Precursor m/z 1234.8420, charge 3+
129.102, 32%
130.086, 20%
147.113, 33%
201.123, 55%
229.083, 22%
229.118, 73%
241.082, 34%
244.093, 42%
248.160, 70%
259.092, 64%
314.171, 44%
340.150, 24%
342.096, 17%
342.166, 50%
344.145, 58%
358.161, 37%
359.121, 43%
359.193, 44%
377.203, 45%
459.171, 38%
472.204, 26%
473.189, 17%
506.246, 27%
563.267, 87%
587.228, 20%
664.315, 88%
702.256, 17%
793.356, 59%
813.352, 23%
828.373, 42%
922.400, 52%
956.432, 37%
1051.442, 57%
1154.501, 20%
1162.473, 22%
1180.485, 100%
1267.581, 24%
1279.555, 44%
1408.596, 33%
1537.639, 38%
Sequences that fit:
- [+42.0106]-ADIDNKEQS[+79.9663]ELDQDLDDVEEVEEEETGEETK | confident
Formula: C146H229N36O74P; Calculated mass: 3701.5000 Da; Error: +1.1 ppm; Bonds covered: 17 of 30; Observed mass: 3701.504 Da
What each peak is: y1-H2O at 129.102 | y1-NH3 at 130.086 | y1 at 147.113 | int. DI-CO at 201.123 | b2 at 229.083 | int. DI at 229.118 | int. EE-H2O at 241.082 | int. DQ at 244.093 | y2 at 248.160 | int. EE at 259.092 | a3 at 314.171 | int. ELD-H2O at 340.150 | b3 at 342.166 | int. DID at 344.145 | int. ELD at 358.161 | int. DQD at 359.121 | y3-H2O at 359.193 | y3 at 377.203 | int. DLDD at 459.171 | int. LDQD at 472.204 | int. DVEE at 473.189 | y4 at 506.246 | y5 at 563.267 | y6 at 664.315 | y7 at 793.356 | b14-H3PO4²⁺ at 813.352 | b7 at 828.373 | y8 at 922.400 | b8 at 956.432 | y9 at 1051.442 | b10-H3PO4 at 1154.501 | y10-H2O at 1162.473 | y10 at 1180.485 | b11-H3PO4 at 1267.581 | y11 at 1279.555 | y12 at 1408.596 | y13 at 1537.639

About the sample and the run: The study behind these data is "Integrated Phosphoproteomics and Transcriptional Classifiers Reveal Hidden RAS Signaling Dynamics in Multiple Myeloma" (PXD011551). Source organism: Homo sapiens. Experimental condition: health: multiple myeloma; strain: MM.1S; extract: phosphopeptide enrichment (Fe3+-IMAC). The protein sample was treated with trypsin for digestion. Setup: Q Exactive Plus, HCD.